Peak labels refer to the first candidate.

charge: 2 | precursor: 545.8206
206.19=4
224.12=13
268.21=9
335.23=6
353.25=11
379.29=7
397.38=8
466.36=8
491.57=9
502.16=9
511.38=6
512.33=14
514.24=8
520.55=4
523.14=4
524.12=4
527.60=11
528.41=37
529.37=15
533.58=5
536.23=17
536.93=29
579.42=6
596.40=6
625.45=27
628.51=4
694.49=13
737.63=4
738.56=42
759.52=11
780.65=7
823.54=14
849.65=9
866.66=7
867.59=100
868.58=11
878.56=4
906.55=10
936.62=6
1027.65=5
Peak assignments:
268.21 → y2 +LK(+8.01)
397.38 → y3 +E
512.33 → y4 +D
625.45 → y5 +I
738.56 → y6 +I
867.59 → y7 +E
224.12 → b2 +SK(+8.01)
353.25 → b3 +E
466.36 → b4 +I
579.42 → b5 +I
694.49 → b6 +D
823.54 → b7 +E
936.62 → b8 +L
379.29 → y3-H2O
849.65 → y7-H2O
206.19 → b2-H2O
335.23 → b3-H2O
536.93 → parent-H2O²⁺
868.58 → y7+i
Ranking:
* SK(+8.01)EIIDELK(+8.01) (near certain)
PTMs: a heavy SILAC label on K2 and a heavy SILAC label on K9
Calculated mass: 1089.6252 Da
Precursor mass error: +1.3 ppm
Share of listed intensity explained: 65%
Backbone bonds with an ion: 7 of 8
Taxon: Staphylococcus aureus
Order taken from the database: S1-K2

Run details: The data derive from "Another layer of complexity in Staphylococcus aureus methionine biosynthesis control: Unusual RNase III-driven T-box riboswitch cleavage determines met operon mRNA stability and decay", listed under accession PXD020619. The analysed material came from Staphylococcus aureus subsp. aureus str. Newman. The protein sample was treated with trypsin for digestion. MS2 fragmentation method: CID. Fragment tolerance: 0.5 m/z.